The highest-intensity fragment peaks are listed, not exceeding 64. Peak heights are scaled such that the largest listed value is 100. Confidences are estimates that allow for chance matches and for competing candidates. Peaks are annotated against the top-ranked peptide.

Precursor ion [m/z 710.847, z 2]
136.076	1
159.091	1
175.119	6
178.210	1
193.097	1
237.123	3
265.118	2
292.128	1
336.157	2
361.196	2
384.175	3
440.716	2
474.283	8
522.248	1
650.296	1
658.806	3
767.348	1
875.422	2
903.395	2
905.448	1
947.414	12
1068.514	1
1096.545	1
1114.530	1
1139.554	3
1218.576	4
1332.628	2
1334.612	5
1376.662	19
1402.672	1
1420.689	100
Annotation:
  136.076 imm(Y)
  159.091 imm(W)
  175.119 y1
  237.123 a2
  265.118 b2
  336.157 b3
  361.196 y2
  474.283 y3
  905.448 y7-NH3
  947.414 b8
  1068.514 y8-NH3
  1139.554 y9-NH3
  1420.689 precursor
First choice: TYAYLTPDLWR with a sodium ion in place of a proton (+21.982 Da); the site is not settled
Confidence: 0.90
Precursor neutral mass: 1419.679 Da

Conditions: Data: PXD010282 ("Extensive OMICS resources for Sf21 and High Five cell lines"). The study covers Spodoptera frugiperda and Trichoplusia ni. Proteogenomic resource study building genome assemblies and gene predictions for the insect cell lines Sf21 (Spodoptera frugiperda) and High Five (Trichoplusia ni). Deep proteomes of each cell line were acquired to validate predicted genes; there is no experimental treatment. Conditions of this sample: strain: High Five; material: cells; extract: tryptic peptides, high pH reversed-phase prefractionated; method: MaxQuant Andromeda peak list, HCD FTMS. For digestion, trypsin was used. Where isotope peaks gave a fragment's charge, it was converted to its singly charged m/z.